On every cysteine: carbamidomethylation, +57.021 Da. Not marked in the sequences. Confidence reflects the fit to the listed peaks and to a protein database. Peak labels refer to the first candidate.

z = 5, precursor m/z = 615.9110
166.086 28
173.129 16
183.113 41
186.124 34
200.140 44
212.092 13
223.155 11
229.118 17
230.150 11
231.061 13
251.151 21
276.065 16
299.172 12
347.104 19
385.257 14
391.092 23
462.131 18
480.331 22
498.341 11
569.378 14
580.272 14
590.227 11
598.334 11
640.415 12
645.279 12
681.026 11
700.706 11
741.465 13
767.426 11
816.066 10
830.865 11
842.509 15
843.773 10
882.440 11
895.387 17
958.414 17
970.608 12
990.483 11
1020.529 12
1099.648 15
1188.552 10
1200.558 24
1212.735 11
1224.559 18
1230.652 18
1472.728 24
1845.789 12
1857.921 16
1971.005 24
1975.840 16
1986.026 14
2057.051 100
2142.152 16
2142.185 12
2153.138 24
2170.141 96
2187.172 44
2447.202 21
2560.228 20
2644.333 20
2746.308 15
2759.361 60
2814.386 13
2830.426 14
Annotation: b2 at 200.140 | b4 at 385.257 | b5 at 498.341 | b6 at 569.378 | b7 at 640.415 | b8 at 741.465 | b9 at 842.509 | b10 at 970.608 | b11 at 1099.648 | b12 at 1212.735 | b18 at 1986.026 | b19 at 2057.051 | b20 at 2170.141 | b23^3+ at 843.773 | b24 at 2644.333 | b25 at 2759.361 | b27^2+ at 1472.728 | y2-NH3 at 229.118 | y3-H2O at 299.172 | y16-H2O at 1845.789 | b2-NH3 at 183.113 | b5-H2O at 480.331 | a20 at 2142.152 | int. KG at 186.124 | int. TK at 230.150 | int. DD at 231.061 | int. CD at 276.065 | int. ACD at 347.104 | int. CDD at 391.092 | int. ACDD at 462.131
Candidate peptides:
  AKGKIAATTKELEEERDDALKACDDANI (prob. 99%)
Modifications: only the fixed ones | Elemental formula: C127H215N37O49S | Calculated mass: 3074.5190 Da | Mass error: -0.1 ppm | Explained intensity: 57% | Bond coverage: 17 of 27 | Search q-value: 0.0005 | Protein: Malate dehydrogenase, cytoplasmic (mdh-1, Q9UAV5) | Position in protein: 309-336 | Residues the ladder does not order: A1-K2, G3-K4, E13-D18, K21-C23, A26-N27

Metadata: The sample derives from Caenorhabditis elegans. Experimental condition: strain: syp-4::ha(ie29); gfp::cosa-1(meIs8); genotype: HA-tagged SYP-4, GFP-tagged COSA-1; material: meiotic nuclei from germline; time: young adult (48 hours after L1); medium: peptone-enriched nematode growth medium with E. coli OP50; treatment: bait: anti-HA antibody (SYP-4::HA); extract: anti-HA immunoprecipitation, in-gel digestion. Enzyme: chymotrypsin.